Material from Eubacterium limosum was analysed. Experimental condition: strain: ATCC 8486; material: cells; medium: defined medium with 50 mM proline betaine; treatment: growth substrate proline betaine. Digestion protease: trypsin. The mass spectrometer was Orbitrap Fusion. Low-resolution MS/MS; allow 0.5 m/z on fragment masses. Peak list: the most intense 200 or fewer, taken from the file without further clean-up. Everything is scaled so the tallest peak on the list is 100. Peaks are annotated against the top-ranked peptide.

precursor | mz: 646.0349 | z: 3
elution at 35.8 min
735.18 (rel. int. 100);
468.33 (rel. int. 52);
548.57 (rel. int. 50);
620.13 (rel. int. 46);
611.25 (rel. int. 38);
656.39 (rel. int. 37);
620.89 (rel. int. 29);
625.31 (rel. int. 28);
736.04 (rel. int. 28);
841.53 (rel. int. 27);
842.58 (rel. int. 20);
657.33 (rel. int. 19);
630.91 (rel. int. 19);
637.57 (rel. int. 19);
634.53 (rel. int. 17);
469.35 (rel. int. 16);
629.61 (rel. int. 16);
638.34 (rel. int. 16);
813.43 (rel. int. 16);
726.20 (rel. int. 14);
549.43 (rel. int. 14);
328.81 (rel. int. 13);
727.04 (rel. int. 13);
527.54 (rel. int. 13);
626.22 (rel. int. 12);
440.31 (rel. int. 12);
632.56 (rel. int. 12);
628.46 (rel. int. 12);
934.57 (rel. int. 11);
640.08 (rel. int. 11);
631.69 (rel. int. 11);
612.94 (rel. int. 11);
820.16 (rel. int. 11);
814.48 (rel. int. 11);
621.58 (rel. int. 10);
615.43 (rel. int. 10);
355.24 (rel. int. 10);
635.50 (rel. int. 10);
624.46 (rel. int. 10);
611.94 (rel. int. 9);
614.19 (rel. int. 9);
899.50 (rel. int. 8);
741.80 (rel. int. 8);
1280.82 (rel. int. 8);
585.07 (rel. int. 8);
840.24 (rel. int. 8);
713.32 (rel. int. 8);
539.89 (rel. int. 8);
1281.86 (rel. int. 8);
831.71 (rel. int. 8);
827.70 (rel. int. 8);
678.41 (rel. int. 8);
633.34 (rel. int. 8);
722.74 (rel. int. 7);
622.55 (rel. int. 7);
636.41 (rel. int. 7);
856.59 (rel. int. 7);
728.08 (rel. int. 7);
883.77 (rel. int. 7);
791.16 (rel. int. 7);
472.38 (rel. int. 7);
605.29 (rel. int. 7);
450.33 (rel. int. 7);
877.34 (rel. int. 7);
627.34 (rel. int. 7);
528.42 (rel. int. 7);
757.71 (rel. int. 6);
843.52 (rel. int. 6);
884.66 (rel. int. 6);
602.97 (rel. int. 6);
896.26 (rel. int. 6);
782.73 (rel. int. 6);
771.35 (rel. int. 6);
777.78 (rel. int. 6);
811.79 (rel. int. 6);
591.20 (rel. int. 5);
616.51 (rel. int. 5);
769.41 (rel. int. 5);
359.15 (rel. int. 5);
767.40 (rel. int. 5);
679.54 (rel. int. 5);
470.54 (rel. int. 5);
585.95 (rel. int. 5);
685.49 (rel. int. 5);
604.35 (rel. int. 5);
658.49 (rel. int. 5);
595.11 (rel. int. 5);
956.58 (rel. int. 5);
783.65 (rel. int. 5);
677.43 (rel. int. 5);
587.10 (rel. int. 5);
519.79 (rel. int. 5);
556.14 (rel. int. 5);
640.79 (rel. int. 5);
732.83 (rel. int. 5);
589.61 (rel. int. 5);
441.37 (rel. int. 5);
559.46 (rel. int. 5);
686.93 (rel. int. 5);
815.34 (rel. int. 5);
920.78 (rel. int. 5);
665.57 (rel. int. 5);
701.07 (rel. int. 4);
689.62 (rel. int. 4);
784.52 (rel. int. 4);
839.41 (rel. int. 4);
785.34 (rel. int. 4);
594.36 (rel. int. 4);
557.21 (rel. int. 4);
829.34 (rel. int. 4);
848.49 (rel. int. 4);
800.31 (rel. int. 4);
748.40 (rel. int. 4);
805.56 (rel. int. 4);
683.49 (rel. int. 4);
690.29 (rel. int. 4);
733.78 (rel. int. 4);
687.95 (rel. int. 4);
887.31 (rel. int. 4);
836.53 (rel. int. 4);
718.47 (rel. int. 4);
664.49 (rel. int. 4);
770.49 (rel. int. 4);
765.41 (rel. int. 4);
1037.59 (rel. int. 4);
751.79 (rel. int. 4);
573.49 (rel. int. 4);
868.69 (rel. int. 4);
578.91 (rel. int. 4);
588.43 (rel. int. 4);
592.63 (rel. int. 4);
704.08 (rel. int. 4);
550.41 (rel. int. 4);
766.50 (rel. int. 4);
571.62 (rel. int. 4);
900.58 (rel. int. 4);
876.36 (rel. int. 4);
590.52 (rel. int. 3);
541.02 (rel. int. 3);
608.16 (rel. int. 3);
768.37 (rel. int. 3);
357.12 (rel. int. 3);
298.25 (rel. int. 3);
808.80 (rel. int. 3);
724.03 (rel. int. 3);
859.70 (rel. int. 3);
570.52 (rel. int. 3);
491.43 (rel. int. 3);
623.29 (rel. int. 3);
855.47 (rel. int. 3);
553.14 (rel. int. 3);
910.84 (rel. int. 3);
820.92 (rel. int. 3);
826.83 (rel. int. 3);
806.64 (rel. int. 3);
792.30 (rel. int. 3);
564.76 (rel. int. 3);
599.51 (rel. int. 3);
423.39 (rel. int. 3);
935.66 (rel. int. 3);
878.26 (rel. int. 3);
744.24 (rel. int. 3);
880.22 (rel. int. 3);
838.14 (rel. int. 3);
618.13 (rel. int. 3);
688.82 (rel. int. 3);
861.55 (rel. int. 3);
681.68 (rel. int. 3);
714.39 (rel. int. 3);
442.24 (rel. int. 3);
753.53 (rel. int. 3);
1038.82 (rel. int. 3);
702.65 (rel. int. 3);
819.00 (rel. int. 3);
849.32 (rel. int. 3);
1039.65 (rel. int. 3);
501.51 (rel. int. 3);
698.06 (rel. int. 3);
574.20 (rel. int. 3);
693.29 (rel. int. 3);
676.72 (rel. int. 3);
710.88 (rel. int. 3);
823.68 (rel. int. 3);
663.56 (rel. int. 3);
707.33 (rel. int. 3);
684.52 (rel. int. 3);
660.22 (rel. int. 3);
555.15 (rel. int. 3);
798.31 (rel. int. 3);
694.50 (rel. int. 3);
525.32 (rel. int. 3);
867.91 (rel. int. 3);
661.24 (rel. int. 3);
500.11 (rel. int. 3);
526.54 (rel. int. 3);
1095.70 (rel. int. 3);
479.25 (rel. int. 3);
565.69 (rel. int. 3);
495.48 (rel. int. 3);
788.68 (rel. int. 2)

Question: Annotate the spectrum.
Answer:
m/z 472.38: y4
m/z 656.39: y6 +PS
m/z 328.81: y6^2+
m/z 899.50: y8 +DQ
m/z 548.57: y10^2+ +PV
m/z 735.18: y13^2+ +PLY
m/z 820.16: y15^2+ +GL
m/z 298.25: b3 +LAI
m/z 355.24: b4 +G
m/z 468.33: b5 +L
m/z 841.53: b8 +PLY
m/z 1280.82: b12
m/z 440.31: a5
m/z 640.08: parent-18^3+
m/z 469.35: b5 M+1
m/z 657.33: y6 M+1
m/z 900.58: y8 M+1
m/z 1281.86: b12 M+1

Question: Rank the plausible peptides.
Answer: LAIGLPLYPVDQPSPISR (very strong, 99%)

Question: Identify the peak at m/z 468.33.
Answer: Assignment for m/z 468.33: b5, i.e. the first 5 residues (LAIGL), charge 1+.

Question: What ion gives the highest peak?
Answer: That peak, m/z 735.18, is y13^2+: the last 13 residues (PLYPVDQPSPISR), charge 2+.